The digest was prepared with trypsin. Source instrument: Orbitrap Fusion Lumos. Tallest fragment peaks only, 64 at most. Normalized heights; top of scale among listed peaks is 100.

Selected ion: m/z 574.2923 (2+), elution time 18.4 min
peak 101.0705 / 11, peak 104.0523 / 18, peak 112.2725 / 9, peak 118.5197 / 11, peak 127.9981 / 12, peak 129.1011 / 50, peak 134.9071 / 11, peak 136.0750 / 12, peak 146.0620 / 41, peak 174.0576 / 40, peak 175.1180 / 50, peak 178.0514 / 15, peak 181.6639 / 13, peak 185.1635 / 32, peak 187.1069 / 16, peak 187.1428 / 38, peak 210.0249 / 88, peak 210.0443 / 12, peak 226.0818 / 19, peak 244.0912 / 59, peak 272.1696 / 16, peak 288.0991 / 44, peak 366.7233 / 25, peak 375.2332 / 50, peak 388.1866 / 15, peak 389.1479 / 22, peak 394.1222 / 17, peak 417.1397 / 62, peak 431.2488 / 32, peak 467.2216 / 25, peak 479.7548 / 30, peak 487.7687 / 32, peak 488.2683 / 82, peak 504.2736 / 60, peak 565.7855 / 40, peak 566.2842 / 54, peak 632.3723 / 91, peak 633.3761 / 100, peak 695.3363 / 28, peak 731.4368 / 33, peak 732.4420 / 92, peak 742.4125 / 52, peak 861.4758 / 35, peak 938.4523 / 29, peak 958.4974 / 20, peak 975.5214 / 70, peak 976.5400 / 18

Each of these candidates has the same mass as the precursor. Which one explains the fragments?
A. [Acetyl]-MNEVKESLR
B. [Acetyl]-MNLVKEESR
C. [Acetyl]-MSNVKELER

Answer: A ([Acetyl]-MNEVKESLR). b and y ions with a match: 9 for A, 4 for B and 3 for C.

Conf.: 99%
What each peak is: imm(M) 104.0523, a1 146.0620, b1 174.0576, y1 175.1180, b2 288.0991, y3 375.2332, a3 389.1479, b3 417.1397, y8^2 487.7687, y4 504.2736, y5 632.3723, y6 731.4368